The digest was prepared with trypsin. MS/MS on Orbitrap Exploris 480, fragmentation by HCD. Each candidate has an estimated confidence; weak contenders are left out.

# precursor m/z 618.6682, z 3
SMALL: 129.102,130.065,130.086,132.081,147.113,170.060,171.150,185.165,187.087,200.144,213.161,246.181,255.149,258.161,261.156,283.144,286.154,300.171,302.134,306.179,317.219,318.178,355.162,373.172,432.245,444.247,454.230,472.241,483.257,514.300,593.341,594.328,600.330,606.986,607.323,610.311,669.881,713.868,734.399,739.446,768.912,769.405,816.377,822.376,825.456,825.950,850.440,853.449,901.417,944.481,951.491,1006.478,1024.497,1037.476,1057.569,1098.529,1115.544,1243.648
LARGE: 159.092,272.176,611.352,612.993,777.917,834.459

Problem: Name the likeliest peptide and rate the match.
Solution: WISENRDTLKPPVGNK
Certainty: 99%

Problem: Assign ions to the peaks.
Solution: y1-H2O 129.102, y1-NH3 130.086, y1 147.113, Imm-W 159.092, y2 261.156, a2 272.176, b2 300.171, y6++ 306.179, y3 318.178, y5 514.300, y6-NH3 594.328, y6 611.352, precursor-NH3+++ 612.993, y12++ 669.881, y13++ 734.399, y7 739.446, b13++ 768.912, y14-NH3++ 769.405, y14++ 777.917, y15-H2O++ 825.456, y15-NH3++ 825.950, y15++ 834.459, b7 901.417, b9-NH3 1098.529, b9 1115.544, b10 1243.648

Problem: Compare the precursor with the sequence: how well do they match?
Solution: The theoretical m/z is 618.6671, which gives an error of +1.7 ppm.

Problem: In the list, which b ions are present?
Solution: b2, b7, b9, b10 and b13.

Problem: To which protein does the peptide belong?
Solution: 3-hydroxyanthranilate 3,4-dioxygenase (nbaC, F0RFK7, Cellulophaga lytica), residues 12 to 27.

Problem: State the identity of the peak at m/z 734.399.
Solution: The ion y13++ accounts for m/z 734.399: the last 13 residues (ENRDTLKPPVGNK), charge 2+.